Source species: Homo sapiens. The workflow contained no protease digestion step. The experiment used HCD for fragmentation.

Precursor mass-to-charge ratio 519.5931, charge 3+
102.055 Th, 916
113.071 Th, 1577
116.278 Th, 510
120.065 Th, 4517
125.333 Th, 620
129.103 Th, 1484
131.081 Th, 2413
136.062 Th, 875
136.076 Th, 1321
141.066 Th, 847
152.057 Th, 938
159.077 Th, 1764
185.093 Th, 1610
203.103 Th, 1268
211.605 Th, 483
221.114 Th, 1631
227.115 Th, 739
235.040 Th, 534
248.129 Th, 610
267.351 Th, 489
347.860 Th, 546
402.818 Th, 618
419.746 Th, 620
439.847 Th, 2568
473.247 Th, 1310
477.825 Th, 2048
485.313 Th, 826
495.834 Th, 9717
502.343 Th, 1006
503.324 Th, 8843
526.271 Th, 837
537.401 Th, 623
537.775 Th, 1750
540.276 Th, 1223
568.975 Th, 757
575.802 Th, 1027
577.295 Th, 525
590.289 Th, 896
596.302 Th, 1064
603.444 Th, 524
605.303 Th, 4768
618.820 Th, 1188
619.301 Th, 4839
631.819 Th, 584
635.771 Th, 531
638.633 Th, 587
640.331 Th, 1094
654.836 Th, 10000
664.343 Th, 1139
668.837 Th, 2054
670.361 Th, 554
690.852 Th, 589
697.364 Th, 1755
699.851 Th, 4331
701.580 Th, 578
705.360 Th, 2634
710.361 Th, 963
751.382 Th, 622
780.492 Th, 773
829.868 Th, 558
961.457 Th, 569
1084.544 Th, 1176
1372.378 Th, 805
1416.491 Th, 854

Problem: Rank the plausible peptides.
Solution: GTASRPSSSRSYVTT, 0.99

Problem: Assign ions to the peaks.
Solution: 619.30 [b12++] | 120.07 [y1] | 699.85 [y13++] | 131.08 [a2] | 668.84 [b13++] | 159.08 [b2] | 537.78 [b11++] | 221.11 [y2] | 136.08 [Y immonium] | 473.25 [b5] | 203.10 [y2-H2O] | 1084.54 [y10] | 664.34 [y12++] | 710.36 [b14-H2O++] | 102.06 [y1-H2O] | 141.07 [b2-H2O] | 690.85 [y13-H2O++]

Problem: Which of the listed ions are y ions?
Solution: y1, y2, y10, y12 and y13.

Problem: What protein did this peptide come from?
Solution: Vimentin (VIM, P08670), residues 19 to 33.

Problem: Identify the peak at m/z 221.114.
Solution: Assignment for m/z 221.114: y2, i.e. the last 2 residues (TT), charge 1+.